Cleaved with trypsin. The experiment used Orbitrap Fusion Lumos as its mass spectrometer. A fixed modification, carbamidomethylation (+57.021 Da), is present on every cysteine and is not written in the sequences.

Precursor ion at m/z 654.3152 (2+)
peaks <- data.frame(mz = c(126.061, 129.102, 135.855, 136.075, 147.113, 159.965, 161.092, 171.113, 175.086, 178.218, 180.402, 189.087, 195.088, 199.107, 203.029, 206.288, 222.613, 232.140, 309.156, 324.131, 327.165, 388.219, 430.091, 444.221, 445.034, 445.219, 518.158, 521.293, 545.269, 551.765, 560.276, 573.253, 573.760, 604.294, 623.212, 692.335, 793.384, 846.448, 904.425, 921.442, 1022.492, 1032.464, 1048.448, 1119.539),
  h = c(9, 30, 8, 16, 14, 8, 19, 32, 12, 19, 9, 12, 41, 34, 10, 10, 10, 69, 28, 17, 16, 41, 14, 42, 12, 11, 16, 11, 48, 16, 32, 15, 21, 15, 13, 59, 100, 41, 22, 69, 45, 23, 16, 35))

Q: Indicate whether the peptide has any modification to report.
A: Negative.

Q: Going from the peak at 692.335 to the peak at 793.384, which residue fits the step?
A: Gap of 101.049 observed, consistent with residue mass 101.048 for threonine (T).

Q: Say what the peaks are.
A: y7 793.384; y2 232.140; y8 921.442; y6 692.335; y5 545.269; y9 1022.492; y4 444.221; y10 1119.539; internal-PT 199.107; y10++ 560.276; internal-PT-CO 171.113; internal-PTQ-H2O 309.156; a2 161.092; y10-NH3++ 551.765; internal-PTQ 327.165; b2 189.087

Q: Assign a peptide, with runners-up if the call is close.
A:
  TSPTQTFTPDGR 99%

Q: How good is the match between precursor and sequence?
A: Calc. m/z 654.3149, error +0.4 ppm.

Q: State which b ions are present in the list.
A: b2.

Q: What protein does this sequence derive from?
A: SprB (sprB, A1E5U5), residues 3101 to 3112.

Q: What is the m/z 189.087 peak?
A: m/z 189.087, ion b2, the first 2 residues (TS), charge 1+.